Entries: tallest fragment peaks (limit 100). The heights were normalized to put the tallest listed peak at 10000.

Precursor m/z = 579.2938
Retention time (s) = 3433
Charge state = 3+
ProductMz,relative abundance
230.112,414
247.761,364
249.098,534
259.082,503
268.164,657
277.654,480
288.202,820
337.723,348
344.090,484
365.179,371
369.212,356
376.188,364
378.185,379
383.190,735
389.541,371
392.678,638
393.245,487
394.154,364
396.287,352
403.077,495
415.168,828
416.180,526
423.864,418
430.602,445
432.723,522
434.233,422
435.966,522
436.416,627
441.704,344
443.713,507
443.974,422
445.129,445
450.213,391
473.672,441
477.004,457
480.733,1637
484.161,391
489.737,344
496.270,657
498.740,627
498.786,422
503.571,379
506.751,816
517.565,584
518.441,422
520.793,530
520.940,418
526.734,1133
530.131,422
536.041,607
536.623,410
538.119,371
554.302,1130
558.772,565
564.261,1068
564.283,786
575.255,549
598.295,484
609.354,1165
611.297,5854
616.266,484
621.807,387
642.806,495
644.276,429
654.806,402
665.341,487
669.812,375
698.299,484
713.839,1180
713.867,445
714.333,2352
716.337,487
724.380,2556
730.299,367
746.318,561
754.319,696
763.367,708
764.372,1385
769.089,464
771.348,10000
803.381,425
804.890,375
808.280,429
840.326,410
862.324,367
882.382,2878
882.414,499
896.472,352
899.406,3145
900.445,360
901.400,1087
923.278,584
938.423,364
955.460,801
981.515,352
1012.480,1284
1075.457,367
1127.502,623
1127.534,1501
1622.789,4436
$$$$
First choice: LPVADLDIQGC(cam)EHLR
Est. probability: 99%
PTMs: carbamidomethylation on C11
Molecular formula: C74H122N22O24S
Error: -7.3 ppm
Matched intensity: 55%
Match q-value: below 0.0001
Protein match: NLR family pyrin domain containing 13 (NLRP13, G3MYV6)
Residues: 602-616
Organism: Bos taurus
Neutral mass: 1734.860 Da
Annotation:
288.202 → y2+
554.302 → y4+
277.654 → y4++
714.333 → y5+
771.348 → y6+
899.406 → y7+
450.213 → y7++
1012.480 → y8+
506.751 → y8++
1127.534 → y9+
564.261 → y9++
713.839 → y12++
763.367 → y13++
1622.789 → y14+
496.270 → b5+
609.354 → b6+
724.380 → b7+
754.319 → y6-NH3+
882.382 → y7-NH3+
441.704 → y7-NH3++
669.812 → y11-NH3++
803.381 → y14-NH3++
716.337 → b13-NH3++
268.164 → int(PVA)
383.190 → int(PVAD)
611.297 → int(PVADLD)

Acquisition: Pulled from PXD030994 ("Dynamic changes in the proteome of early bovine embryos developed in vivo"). The specimen is from Bos taurus. Experimental condition: strain: Holstein (donor dams); material: pooled embryos; setting: developed in vivo; time: blastocyst. Digestion protease: trypsin. Instrument of acquisition: timsTOF Pro.